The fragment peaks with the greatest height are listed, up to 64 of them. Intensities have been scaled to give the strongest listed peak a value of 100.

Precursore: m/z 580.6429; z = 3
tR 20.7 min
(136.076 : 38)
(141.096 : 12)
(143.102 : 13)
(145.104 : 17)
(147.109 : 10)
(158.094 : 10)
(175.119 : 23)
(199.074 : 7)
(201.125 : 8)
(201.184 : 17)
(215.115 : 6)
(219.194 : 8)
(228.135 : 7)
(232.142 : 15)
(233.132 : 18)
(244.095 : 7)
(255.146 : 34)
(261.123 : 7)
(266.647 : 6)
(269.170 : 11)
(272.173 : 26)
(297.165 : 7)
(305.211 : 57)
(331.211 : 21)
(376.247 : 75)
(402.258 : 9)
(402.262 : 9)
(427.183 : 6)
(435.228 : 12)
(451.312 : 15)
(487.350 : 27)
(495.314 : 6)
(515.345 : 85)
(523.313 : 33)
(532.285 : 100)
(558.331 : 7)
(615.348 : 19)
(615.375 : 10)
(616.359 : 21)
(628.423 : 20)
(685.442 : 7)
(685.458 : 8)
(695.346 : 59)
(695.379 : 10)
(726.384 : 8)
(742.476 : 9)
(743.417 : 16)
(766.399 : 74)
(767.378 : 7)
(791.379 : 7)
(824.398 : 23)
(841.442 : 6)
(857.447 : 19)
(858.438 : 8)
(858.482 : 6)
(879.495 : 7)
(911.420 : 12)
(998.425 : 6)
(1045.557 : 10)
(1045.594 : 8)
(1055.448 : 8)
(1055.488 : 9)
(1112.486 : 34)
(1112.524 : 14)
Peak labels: [(175.119, "y1"), (272.173, "y2"), (435.228, "y3"), (532.285, "y4"), (266.647, "y4(2+)"), (695.346, "y5"), (824.398, "y6"), (911.420, "y7"), (1055.488, "y9"), (1112.486, "y10"), (402.262, "b1"), (515.345, "b2"), (628.423, "b3"), (685.458, "b4"), (742.476, "b5"), (1045.594, "b8"), (158.094, "y1-17"), (255.146, "y2-17"), (487.350, "a2"), (228.135, "int(LGG)"), (261.123, "int(YP)"), (136.076, "imm. Y"), (305.211, "cleaved tag")]
Assignment: (itraq8)-PILGGSSEYPYPR
Probability correct: 0.99
Modified residues: an iTRAQ 8-plex tag on the N-terminus
Formula: C73[13C]7H122N19[15N]O23
Theoretical neutral mass: 1738.9197 Da
Error: -7.4 ppm
Matched intensity: 51%
Cleavages seen: 12 of 12
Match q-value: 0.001
Order not shown by the fragments: none

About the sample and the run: The sample is from Arachis hypogaea. Sample conditions: run type: fraction series; material: shell; extract: high-pH reversed-phase peptide fraction; itraq channels: mixed treatment conditions. The sample was digested using trypsin. Spectra from TripleTOF 5600.